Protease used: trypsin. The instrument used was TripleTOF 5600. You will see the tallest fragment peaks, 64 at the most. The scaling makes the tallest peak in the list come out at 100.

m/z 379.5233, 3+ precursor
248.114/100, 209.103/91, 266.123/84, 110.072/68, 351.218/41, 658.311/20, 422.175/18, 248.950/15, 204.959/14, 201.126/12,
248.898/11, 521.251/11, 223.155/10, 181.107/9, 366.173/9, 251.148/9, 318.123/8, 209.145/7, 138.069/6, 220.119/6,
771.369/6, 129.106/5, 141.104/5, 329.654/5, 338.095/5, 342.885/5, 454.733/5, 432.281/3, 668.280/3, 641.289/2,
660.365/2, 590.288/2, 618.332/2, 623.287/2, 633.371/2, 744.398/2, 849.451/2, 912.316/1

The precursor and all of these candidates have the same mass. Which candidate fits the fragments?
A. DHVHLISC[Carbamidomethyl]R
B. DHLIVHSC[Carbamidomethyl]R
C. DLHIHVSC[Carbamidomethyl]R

Candidate C. Tally of matched b and y ions: 1 for A, 4 for B and 6 for C.

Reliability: 0.90
Identified fragments: immonium H 110.072, y5 658.311, y3 422.175, a2 201.126, y4 521.251, b3 366.173, y2-NH3 318.123, y5++ 329.654, y7++ 454.733, y5-NH3 641.289